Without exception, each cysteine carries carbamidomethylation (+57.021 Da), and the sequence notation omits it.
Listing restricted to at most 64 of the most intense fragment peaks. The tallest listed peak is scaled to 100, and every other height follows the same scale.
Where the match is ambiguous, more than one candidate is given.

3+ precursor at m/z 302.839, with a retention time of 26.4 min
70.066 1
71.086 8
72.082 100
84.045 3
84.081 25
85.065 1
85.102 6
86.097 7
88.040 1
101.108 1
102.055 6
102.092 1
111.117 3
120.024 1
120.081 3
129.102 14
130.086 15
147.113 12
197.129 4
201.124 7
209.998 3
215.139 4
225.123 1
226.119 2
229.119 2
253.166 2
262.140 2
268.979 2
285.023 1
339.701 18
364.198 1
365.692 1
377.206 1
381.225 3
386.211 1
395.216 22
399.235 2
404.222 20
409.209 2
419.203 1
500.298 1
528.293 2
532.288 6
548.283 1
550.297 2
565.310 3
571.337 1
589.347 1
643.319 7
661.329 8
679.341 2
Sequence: VELRFDK (99%)
Molecular formula: C41H67N11O12
Share of listed intensity explained: 79%
Backbone bonds with an ion: 6 of 6
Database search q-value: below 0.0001
Source protein: Type VI secretion system contractile sheath small subunit (tssB, Q0JYF8)
Protein's organism: Cupriavidus necator
Observed mass: 905.495 Da
Peak annotations:
70.066 1 n/a
71.086 8 n/a
72.082 100 immonium V
84.045 3 immonium E-18
84.081 25 immonium K-17
85.065 1 n/a
85.102 6 n/a
86.097 7 immonium L/I
88.040 1 immonium D
101.108 1 immonium K
102.055 6 immonium E
102.092 1 n/a
111.117 3 n/a
120.024 1 n/a
120.081 3 immonium F
129.102 14 y1-18
130.086 15 y1-17
147.113 12 y1
197.129 4 n/a
201.124 7 a2
209.998 3 n/a
215.139 4 n/a
225.123 1 n/a
226.119 2 n/a
229.119 2 b2
253.166 2 n/a
262.140 2 y2
268.979 2 n/a
285.023 1 n/a
339.701 18 y5(2+)
364.198 1 n/a
365.692 1 n/a
377.206 1 n/a
381.225 3 ELR-18 internal
386.211 1 n/a
395.216 22 y6-18(2+)
399.235 2 ELR internal
404.222 20 y6(2+)
409.209 2 y3
419.203 1 RFD internal
500.298 1 n/a
528.293 2 n/a
532.288 6 LRFD internal
548.283 1 y4-17
550.297 2 n/a
565.310 3 y4
571.337 1 n/a
589.347 1 n/a
643.319 7 n/a
661.329 8 n/a
679.341 2 n/a

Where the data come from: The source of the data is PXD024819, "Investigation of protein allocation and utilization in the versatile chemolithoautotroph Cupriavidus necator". organism=Cupriavidus necator H16. Conditions of this sample: strain: H16 (DSM 428); genome: GCA_000009285.2; material: whole cells; setting: chemostat steady state; medium: minimal medium, ammonium limitation (fructose carbon source); dilution rate: 0.25 per hour. The proteins had been digested by trypsin. For these measurements the instrument was Q Exactive HF and fragmentation was done by HCD.